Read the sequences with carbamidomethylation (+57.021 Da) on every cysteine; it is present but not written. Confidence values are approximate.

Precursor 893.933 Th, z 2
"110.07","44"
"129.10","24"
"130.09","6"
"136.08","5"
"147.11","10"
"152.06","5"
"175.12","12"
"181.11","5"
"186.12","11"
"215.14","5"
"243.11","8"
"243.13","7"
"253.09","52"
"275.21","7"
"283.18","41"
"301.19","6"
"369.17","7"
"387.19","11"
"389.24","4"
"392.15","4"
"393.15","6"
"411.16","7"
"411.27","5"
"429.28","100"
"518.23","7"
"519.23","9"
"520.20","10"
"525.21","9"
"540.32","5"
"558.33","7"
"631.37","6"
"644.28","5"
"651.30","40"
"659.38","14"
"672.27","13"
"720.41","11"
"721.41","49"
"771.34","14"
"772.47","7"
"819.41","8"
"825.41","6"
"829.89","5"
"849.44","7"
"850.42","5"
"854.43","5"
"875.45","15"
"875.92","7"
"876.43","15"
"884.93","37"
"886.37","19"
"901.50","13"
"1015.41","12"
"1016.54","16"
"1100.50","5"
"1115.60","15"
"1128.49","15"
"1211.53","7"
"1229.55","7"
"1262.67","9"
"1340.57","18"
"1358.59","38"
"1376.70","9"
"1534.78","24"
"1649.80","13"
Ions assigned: 147.11 y1, 275.21 y2, 429.28 y4, 558.33 y5, 659.38 y6, 901.50 y8, 1016.54 y9, 1115.60 y10, 1262.67 y11, 1376.70 y12, 1534.78 y14, 1649.80 y15, 825.41 y15^2, 253.09 b2, 411.16 b4, 525.21 b5, 672.27 b6, 771.34 b7, 886.37 b8, 1015.41 b9, 1128.49 b10, 1229.55 b11, 1358.59 b12, 129.10 y1-H2O, 130.09 y1-NH3, 411.27 y4-H2O, 540.32 y5-H2O, 393.15 b4-H2O, 1211.53 b11-H2O, 1340.57 b12-H2O, 644.28 a6, 1100.50 a10, 884.93 parent-H2O^2, 186.12 internal GK, 215.14 internal IT, 243.13 internal EI, 283.18 internal PGK, 110.07 Imm-H
Match: HDGTNFVDEITEPGKK
Est. probability: 0.99
Modifications: none
Molecular formula: C77H119N21O28
Monoisotopic mass: 1785.8533 Da
Intensity explained: 70%
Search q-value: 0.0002
Organism: Saccharomyces cerevisiae
Observed mass: 1785.851 Da
Order not fixed by the main ion series: G3-T4, P13-G14

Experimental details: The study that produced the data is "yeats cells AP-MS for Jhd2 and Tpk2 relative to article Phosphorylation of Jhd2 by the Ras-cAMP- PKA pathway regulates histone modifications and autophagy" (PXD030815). Sample from Saccharomyces cerevisiae. Recorded for this sample: material: affinity-purified protein complexes from cell lysate; medium: YPD rich medium; time: grown to OD600 1.0; extract: anti-FLAG or IgG bead affinity purification, on-bead trypsin digest. Proteins were cut into peptides with trypsin. Mass spectrometer Q Exactive HF, fragmentation HCD.